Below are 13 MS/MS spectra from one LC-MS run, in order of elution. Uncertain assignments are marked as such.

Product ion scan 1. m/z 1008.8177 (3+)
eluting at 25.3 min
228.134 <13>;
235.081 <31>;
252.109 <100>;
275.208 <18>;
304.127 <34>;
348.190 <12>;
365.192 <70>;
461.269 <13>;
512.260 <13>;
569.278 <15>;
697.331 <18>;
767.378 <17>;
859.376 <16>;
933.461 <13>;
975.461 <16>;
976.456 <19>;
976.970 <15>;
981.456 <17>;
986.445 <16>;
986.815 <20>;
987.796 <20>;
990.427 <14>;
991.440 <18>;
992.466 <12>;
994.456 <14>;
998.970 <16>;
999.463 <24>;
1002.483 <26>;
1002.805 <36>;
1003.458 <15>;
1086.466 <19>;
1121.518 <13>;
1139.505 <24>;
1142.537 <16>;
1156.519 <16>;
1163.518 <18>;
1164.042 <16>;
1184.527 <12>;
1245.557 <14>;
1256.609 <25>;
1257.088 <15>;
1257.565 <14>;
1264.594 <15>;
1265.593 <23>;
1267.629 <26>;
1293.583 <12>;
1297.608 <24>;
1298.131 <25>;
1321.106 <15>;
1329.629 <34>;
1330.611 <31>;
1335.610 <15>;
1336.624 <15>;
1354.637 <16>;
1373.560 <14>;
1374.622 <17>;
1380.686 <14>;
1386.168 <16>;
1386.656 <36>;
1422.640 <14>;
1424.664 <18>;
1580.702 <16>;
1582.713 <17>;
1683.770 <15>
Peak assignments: 275.21 (y2); 767.38 (y6); 1139.51 (y9); 1267.63 (y10); 1380.69 (y11); 1329.63 (y22^2); 1386.17 (y23^2); 252.11 (b2); 365.19 (b3); 512.26 (b4); 569.28 (b5); 697.33 (b6); 933.46 (b8); 1265.59 (b11); 1257.57 (b21^2); 1374.62 (b23^2); 992.47 (y8-18); 1121.52 (y9-18); 1321.11 (y22-17^2); 235.08 (b2-17); 1184.53 (b20-17^2); 986.82 (parent-64^3); 1002.48 (parent-17^3)
Top candidate: NHIFGQHVANFM[Oxidation]TELKEQDEEAYKK via the M+2 peak
Confidence in the match: good
Competing matches: NHIFGQHVAN[Deamidated]FM[Oxidation]TELKEQDEEAYKK via the M+1 peak (speculative)
The 1 Da shift has two readings: isotope or deamidation.
Modifications: oxidation on M12
Matched intensity: 43%
Backbone bonds with an ion: 13 of 24

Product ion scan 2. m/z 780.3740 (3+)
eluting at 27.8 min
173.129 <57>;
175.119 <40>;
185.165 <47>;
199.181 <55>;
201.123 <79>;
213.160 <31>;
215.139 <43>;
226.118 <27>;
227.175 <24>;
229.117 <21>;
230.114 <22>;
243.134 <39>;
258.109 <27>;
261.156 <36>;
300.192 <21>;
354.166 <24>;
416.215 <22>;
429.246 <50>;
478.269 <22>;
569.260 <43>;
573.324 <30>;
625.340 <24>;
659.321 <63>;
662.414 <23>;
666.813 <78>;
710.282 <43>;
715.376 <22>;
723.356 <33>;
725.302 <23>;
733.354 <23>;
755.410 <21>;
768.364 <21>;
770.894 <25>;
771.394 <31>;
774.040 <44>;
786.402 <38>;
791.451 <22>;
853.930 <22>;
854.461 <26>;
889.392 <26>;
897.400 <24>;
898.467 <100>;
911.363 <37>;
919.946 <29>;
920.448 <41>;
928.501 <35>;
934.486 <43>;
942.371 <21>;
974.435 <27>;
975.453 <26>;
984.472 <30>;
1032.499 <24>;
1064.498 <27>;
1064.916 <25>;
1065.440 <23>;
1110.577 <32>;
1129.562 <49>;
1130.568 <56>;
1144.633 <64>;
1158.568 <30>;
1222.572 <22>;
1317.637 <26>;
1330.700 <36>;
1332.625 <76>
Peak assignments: 261.16 (y2); 625.34 (y5); 919.95 (y15^2); 258.11 (b2); 984.47 (b8); 733.35 (y12-17^2); 853.93 (y14-17^2); 975.45 (y16-18^2); 1032.50 (y17-17^2); 354.17 (b3-17); 725.30 (b6-18); 974.44 (b16-17^2); 230.11 (a2); 774.04 (parent-18^3); 920.45 (y15^2 M+1)
Top candidate: QELEDQLQEEEDKVNHLNK via the M+1 peak
Confidence in the match: speculative
Competing matches: Q[Deamidated]ELEDQLQEEEDKVNHLNK (speculative)
The 1 Da shift has two readings: isotope or deamidation.

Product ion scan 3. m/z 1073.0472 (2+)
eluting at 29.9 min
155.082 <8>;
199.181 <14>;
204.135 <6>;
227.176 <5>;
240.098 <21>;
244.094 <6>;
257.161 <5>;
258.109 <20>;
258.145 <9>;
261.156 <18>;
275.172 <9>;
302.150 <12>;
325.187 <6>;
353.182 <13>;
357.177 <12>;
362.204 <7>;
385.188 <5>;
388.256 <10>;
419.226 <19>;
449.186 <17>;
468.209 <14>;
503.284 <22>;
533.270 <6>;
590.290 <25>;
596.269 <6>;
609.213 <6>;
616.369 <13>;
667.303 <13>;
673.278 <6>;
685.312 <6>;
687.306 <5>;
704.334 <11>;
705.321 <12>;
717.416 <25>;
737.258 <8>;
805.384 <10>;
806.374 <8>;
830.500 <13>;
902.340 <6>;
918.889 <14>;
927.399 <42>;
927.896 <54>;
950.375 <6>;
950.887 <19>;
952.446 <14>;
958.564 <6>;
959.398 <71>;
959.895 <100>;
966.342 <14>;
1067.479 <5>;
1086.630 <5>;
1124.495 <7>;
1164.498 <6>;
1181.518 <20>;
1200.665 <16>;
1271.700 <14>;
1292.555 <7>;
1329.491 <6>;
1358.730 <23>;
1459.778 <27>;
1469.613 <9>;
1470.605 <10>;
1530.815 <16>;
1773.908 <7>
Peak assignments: 275.17 (y2); 388.26 (y3); 503.28 (y4); 616.37 (y5); 717.42 (y6); 830.50 (y7); 958.56 (y8); 1200.67 (y10); 1271.70 (y11); 1358.73 (y12); 1459.78 (y13); 1530.82 (y14); 1773.91 (y16); 258.11 (b2); 685.31 (b6); 257.16 (y2-18); 258.15 (y2-17); 240.10 (b2-18); 353.18 (b3-18); 468.21 (b4-18); 596.27 (b5-18); 667.30 (b6-18); 927.40 (b9-17); 357.18 (internal QLD)
Top candidate: EQLDQATSANQQLTLDIQK via the M+1 peak
Confidence in the match: firm
Modifications: none
Matched intensity: 38%
Backbone bonds with an ion: 14 of 18
Protein: Rootletin-like coiled-coil domain-containing protein (pdam_00009995, A0A3M6V0K0)

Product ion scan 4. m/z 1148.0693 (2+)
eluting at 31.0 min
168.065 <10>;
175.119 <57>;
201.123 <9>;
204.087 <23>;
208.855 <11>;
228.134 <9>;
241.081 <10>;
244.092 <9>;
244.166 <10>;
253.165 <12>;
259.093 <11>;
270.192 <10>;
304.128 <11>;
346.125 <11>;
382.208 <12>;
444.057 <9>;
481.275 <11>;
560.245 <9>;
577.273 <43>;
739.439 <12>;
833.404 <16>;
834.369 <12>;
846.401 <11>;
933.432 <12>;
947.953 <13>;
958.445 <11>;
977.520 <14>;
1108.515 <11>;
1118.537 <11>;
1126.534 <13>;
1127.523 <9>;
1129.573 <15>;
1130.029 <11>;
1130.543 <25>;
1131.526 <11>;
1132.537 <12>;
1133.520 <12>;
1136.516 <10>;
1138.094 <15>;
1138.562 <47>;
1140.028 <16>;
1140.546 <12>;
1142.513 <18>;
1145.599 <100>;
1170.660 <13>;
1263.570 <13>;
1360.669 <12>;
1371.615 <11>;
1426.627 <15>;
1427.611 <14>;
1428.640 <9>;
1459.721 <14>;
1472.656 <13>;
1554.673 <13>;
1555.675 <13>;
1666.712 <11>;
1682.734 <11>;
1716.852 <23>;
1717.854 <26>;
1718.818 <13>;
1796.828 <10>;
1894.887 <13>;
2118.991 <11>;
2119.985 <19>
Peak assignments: 175.12 (y1); 577.27 (y4); 834.37 (y6); 933.43 (y7); 1263.57 (y10); 1426.63 (y11); 1554.67 (y12); 1682.73 (y13); 1894.89 (y15); 947.95 (y15^2); 270.19 (b2); 739.44 (b6); 1145.60 (b9); 1360.67 (b11); 1716.85 (b14); 2118.99 (b17); 560.25 (y4-17); 1130.54 (y9-18); 1131.53 (y9-17); 253.17 (b2-17); 382.21 (b3-17); 481.28 (b4-17); 1138.56 (parent-17^2); 228.13 (internal QV); 1132.54 (y9-17 M+1); 1555.68 (y12 M+1); 1717.85 (b14 M+1); 2119.99 (b17 M+1)
Top candidate: LREVLQQYDSQVQEWSER via the M+2 peak
Confidence in the match: firm
Modifications: none
Matched intensity: 57%
Backbone bonds with an ion: 11 of 17
Protein: Uncharacterized protein (pdam_00001018, A0A3M6T619)

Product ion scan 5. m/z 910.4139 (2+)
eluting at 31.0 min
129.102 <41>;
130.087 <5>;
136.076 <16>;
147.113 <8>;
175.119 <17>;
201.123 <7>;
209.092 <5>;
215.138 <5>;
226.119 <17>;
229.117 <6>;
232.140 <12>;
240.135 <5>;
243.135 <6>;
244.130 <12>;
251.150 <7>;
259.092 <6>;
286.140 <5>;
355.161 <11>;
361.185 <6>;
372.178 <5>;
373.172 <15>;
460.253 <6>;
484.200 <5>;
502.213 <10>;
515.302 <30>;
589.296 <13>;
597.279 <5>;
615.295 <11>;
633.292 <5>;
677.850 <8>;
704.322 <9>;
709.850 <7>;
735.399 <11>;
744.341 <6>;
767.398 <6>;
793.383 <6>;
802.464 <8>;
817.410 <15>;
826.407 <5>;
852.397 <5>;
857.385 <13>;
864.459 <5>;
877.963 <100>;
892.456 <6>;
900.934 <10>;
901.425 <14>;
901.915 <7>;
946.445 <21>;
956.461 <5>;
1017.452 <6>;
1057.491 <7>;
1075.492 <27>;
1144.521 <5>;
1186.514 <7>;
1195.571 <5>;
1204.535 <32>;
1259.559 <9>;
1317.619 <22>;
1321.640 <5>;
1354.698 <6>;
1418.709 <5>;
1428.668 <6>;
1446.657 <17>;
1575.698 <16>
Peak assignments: 175.12 (y1); 232.14 (y2); 361.19 (y3); 460.25 (y4); 589.30 (y5); 704.32 (y6); 817.41 (y7); 946.45 (y8); 1075.49 (y9); 1204.54 (y10); 1317.62 (y11); 1446.66 (y12); 1575.70 (y13); 852.40 (y14^2); 244.13 (b2); 373.17 (b3); 502.21 (b4); 615.30 (b5); 744.34 (b6); 1057.49 (y9-18); 1186.51 (y10-18); 1428.67 (y12-18); 226.12 (b2-18); 355.16 (b3-18); 484.20 (b4-18); 597.28 (b5-18); 201.12 (internal LD-28); 215.14 (internal EL-28); 229.12 (internal LD); 243.14 (internal EL); 259.09 (internal EE); 286.14 (internal VEG); 372.18 (internal EEL)
Top candidate: DKEELEEELDEVEGR via the M+1 peak
Confidence in the match: firm
Modifications: none
Matched intensity: 50%
Backbone bonds with an ion: 14 of 14

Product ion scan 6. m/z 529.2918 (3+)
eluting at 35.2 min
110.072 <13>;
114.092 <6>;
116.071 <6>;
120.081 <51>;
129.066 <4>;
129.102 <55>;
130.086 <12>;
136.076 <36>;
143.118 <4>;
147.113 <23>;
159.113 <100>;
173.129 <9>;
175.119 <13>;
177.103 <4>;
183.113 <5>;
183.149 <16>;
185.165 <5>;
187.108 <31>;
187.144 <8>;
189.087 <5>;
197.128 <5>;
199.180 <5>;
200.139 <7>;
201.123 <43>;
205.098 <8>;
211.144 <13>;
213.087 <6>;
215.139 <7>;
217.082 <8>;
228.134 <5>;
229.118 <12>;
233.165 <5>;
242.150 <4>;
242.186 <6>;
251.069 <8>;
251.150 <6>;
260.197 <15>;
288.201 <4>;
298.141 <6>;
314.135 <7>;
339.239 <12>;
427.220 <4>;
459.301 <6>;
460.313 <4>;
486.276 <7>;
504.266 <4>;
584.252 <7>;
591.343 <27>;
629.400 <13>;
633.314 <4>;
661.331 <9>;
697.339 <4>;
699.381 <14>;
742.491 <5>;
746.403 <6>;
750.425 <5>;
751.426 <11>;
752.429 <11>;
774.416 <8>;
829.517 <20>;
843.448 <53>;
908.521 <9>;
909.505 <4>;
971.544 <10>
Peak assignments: 147.11 (y1); 260.20 (y2); 504.27 (y4); 633.31 (y5); 746.40 (y6); 843.45 (y7); 971.54 (y8); 486.28 (y8^2); 591.34 (y10^2); 699.38 (y12^2); 187.11 (b2); 129.10 (y1-18); 130.09 (y1-17); 242.19 (y2-18); 159.11 (a2); 314.14 (internal TDP); 339.24 (internal PLK); 427.22 (internal TDPL); 697.34 (internal PLEDEI)
Top candidate: SVTDPLKPLEDEIK via the M+2 peak
Confidence in the match: firm
Modifications: none
Matched intensity: 47%
Backbone bonds with an ion: 9 of 13

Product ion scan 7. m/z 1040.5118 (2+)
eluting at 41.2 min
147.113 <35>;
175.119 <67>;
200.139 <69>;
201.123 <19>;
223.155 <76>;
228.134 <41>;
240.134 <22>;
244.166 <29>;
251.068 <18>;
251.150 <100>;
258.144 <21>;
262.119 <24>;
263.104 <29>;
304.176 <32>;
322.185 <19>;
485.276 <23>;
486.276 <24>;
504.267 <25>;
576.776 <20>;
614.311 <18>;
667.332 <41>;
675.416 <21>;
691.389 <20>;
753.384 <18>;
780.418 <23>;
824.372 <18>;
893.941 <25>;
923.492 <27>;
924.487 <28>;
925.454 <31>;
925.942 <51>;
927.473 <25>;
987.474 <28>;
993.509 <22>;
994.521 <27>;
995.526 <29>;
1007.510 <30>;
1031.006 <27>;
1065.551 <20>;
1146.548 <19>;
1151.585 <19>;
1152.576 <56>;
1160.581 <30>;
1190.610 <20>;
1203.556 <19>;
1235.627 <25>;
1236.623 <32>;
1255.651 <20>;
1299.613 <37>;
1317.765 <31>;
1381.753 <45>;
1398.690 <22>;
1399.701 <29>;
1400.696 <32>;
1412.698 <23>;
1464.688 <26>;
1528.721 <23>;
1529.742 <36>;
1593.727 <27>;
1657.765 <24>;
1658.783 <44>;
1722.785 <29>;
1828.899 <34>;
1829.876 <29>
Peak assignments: 147.11 (y1); 504.27 (y4); 667.33 (y5); 780.42 (y6); 927.47 (y7); 1255.65 (y10); 1828.90 (y16); 251.15 (b2); 322.19 (b3); 824.37 (b8); 576.78 (b11^2); 1299.61 (b12); 1412.70 (b13); 258.14 (y2-18); 304.18 (b3-18); 223.16 (a2); 1031.01 (parent-18^2); 228.13 (internal GGL)
Top candidate: HLAC[Carbamidomethyl]GGLDTNLFIYDLEK via the M+1 peak
Confidence in the match: good
Modifications: carbamidomethylation on C4
Matched intensity: 32%
Backbone bonds with an ion: 8 of 17

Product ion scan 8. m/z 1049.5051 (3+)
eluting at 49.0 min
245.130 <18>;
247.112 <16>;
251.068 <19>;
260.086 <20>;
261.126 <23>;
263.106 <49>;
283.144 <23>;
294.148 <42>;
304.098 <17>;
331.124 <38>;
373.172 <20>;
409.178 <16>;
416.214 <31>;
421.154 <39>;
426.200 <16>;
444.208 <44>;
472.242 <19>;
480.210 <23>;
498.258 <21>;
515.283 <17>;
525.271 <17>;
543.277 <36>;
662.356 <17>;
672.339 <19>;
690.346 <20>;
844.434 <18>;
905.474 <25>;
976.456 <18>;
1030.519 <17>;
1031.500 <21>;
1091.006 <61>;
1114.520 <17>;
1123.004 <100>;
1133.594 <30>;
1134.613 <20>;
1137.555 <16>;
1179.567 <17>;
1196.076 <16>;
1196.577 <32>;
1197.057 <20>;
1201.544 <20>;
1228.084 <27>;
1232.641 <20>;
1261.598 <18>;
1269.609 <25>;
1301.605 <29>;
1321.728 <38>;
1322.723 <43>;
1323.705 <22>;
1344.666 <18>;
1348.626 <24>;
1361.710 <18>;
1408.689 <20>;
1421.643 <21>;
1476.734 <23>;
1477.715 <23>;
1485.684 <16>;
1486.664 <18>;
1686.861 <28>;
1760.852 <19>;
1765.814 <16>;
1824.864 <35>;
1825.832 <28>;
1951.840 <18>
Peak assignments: 294.15 (y2); 409.18 (y3); 480.21 (y4); 1114.52 (y10); 1201.54 (y11); 1348.63 (y12); 1485.68 (y13); 1824.86 (y16); 1123.00 (y19^2); 1228.08 (y21^2); 1301.61 (y22^2); 331.12 (b4); 444.21 (b5); 543.28 (b6); 690.35 (b7); 1760.85 (y16-64); 1091.01 (y19-64^2); 1196.08 (y21-64^2); 1269.61 (y22-64^2); 426.20 (b5-18); 525.27 (b6-18); 672.34 (b7-18); 416.21 (a5); 515.28 (a6); 662.36 (a7); 260.09 (internal SGD); 373.17 (internal SGDL); 421.15 (internal PYC[Carbamidomethyl]); 1196.58 (y21-64^2 M+1)
Top candidate: ASGDLVFPIPYC[Carbamidomethyl]PELHFSEFSSALADM[Oxidation]K via the M+2 peak
Confidence in the match: good
Modifications: carbamidomethylation on C12 and oxidation on M27
Matched intensity: 52%
Backbone bonds with an ion: 13 of 27

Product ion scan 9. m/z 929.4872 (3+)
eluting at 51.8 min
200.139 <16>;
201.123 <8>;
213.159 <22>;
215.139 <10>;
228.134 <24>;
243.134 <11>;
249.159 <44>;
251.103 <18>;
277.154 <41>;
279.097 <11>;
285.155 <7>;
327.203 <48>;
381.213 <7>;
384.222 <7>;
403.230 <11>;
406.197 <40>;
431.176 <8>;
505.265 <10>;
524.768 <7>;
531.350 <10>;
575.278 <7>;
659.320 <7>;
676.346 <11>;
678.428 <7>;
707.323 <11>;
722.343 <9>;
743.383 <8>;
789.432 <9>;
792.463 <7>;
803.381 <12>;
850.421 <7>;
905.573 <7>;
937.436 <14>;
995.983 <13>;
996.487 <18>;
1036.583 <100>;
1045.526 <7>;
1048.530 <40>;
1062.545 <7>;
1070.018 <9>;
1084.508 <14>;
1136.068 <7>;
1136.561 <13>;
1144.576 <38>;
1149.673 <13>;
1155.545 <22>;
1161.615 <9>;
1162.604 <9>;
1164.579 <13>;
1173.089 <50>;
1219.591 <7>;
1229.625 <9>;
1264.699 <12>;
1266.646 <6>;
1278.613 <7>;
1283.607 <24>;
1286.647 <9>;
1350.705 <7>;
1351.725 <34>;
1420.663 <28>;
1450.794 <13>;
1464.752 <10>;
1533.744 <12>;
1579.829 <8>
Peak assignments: 403.23 (y3); 575.28 (y5); 722.34 (y6); 937.44 (y8); 1084.51 (y9); 1155.55 (y10); 1283.61 (y11); 1420.66 (y12); 1533.74 (y13); 995.98 (y17^2); 1045.53 (y18^2); 1144.58 (y20^2); 1173.09 (y21^2); 1229.63 (y22^2); 1286.65 (y23^2); 213.16 (b2); 327.20 (b3); 1136.07 (y20-17^2); 1164.58 (y21-17^2); 285.16 (internal NLG); 996.49 (y17^2 M+1); 1136.56 (y20-17^2 M+1)
Top candidate: VLNLGPTVTNELLHQAFSQFGDVER via the M+2 peak
Confidence in the match: firm
Modifications: none
Matched intensity: 38%
Backbone bonds with an ion: 15 of 24

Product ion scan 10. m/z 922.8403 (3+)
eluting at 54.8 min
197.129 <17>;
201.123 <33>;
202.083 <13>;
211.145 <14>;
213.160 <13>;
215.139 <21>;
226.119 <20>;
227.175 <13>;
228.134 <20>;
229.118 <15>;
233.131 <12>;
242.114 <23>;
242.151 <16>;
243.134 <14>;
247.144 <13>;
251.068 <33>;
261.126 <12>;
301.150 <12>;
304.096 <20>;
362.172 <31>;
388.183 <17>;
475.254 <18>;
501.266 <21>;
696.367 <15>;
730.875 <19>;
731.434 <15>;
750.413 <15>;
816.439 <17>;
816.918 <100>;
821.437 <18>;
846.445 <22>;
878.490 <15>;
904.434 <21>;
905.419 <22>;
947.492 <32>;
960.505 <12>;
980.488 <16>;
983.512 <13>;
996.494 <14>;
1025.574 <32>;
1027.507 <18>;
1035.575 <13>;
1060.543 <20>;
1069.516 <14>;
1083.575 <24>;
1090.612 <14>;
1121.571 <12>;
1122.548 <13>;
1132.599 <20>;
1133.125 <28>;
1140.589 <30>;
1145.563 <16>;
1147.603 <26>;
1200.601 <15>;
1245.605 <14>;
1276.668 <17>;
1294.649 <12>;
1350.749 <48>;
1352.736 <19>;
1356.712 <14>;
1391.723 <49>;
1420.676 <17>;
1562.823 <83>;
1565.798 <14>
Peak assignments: 731.43 (y7); 1025.57 (y9); 1140.59 (y10); 1350.75 (y12); 1562.82 (y14); 1132.60 (y20^2); 201.12 (b2); 501.27 (b5); 242.15 (internal GIA); 301.15 (internal SNV); 362.17 (internal FVD); 388.18 (internal SSNV); 475.25 (internal FVDL)
Top candidate: LSSNVVFVDLKPDPIDFFGIATITR via the M+2 peak
Confidence in the match: good
Modifications: none
Matched intensity: 27%
Backbone bonds with an ion: 7 of 24
Protein: Uncharacterized protein (PMEA_00007631, A0AAU9WL43)

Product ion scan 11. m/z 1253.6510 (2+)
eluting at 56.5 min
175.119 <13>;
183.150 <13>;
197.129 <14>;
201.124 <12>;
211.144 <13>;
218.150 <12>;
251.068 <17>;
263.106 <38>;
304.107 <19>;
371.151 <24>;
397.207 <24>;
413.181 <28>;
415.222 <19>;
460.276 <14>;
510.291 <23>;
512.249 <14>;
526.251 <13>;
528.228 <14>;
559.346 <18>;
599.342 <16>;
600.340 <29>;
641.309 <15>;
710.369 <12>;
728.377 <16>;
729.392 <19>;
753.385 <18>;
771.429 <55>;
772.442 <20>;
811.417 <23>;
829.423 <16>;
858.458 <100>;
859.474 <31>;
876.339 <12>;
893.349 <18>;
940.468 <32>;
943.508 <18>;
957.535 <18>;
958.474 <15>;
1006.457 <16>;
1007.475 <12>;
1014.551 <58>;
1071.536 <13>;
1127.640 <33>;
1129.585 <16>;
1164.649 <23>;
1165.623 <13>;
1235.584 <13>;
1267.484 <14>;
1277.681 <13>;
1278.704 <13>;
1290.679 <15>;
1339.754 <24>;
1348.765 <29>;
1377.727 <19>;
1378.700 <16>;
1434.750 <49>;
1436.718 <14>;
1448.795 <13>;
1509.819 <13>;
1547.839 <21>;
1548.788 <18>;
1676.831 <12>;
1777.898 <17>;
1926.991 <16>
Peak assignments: 218.15 (y2); 460.28 (y4); 559.35 (y5); 771.43 (y7); 858.46 (y8); 957.54 (y9); 1014.55 (y10); 1127.64 (y11); 1290.68 (y12); 1377.73 (y13); 1434.75 (y14); 1547.84 (y15); 1777.90 (y17); 415.22 (b4); 599.34 (b6); 728.38 (b7); 829.42 (b8); 958.47 (b9); 1071.54 (b10); 1378.70 (b13); 1548.79 (b15); 201.12 (y2-17); 397.21 (b4-18); 510.29 (b5-18); 710.37 (b7-18); 811.42 (b8-18); 940.47 (b9-18); 600.34 (b6 M+1)
Top candidate: DVVTLAETELGSYLGVSPDVEIAK via the M+1 peak
Confidence in the match: firm
Modifications: none
Matched intensity: 53%
Backbone bonds with an ion: 16 of 23

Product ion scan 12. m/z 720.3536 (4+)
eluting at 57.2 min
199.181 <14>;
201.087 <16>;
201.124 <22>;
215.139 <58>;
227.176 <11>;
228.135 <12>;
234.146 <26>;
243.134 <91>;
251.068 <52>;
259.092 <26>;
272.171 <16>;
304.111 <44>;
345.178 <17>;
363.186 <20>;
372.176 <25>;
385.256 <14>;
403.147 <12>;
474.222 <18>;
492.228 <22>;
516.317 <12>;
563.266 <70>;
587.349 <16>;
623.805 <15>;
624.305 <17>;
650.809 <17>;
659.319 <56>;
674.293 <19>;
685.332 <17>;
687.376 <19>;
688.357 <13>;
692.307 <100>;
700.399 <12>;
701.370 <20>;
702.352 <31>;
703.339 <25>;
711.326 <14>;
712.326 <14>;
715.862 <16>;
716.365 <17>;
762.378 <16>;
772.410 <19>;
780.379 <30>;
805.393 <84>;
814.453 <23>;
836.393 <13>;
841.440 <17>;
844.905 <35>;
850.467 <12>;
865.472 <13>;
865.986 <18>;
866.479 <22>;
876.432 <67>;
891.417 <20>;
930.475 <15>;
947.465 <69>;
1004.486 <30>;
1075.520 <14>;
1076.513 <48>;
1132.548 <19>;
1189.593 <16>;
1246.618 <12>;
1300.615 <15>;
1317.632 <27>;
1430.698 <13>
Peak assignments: 234.15 (y2); 363.19 (y3); 492.23 (y4); 563.27 (y5); 692.31 (y6); 805.39 (y7); 876.43 (y8); 947.47 (y9); 1076.51 (y10); 1189.59 (y11); 243.13 (b2); 891.42 (b7); 1004.49 (b8); 1132.55 (b9); 623.81 (b10^2); 1317.63 (b11); 659.32 (b11^2); 1430.70 (b12); 715.86 (b12^2); 780.38 (b13^2); 844.91 (b14^2); 345.18 (y3-18); 474.22 (y4-18); 674.29 (y6-18); 1300.62 (b11-17); 650.81 (b11-17^2); 836.39 (b14-17^2); 215.14 (a2); 201.09 (internal EA); 259.09 (internal EE); 372.18 (internal LEE); 624.31 (b10^2 M+1); 716.37 (b12^2 M+1)
Top candidate: LEFEKDELQNALEEIEAALEAEESK via the M+1 peak
Confidence in the match: firm
Modifications: none
Matched intensity: 67%
Backbone bonds with an ion: 18 of 24
Protein: Myosin motor domain-containing protein (pdam_00004233, A0A3M6UH47)

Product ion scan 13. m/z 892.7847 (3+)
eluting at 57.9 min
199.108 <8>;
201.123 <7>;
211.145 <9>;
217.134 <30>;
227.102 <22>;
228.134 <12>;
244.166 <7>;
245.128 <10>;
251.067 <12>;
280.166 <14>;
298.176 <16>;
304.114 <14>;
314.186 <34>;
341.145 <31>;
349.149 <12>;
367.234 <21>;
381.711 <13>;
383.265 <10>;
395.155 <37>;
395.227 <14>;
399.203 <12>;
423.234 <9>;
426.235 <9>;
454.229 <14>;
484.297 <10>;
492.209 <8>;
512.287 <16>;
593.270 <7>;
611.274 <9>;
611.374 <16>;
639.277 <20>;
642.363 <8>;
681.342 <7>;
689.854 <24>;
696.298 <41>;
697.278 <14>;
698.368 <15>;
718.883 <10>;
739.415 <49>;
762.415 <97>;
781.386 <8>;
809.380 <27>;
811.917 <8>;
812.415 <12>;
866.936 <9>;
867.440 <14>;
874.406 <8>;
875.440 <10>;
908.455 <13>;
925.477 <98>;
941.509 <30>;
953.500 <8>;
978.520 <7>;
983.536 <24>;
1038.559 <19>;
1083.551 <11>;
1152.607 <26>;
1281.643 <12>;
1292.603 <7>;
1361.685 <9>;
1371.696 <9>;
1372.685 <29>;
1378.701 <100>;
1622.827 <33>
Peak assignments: none
Top candidate: none found

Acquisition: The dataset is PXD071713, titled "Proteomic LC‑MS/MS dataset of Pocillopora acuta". The sample was taken from Pocillopora acuta. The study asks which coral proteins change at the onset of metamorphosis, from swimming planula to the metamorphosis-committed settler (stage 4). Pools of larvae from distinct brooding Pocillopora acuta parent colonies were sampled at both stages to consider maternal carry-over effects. The protease used was trypsin. Instrument = Q Exactive HF; fragmentation = HCD.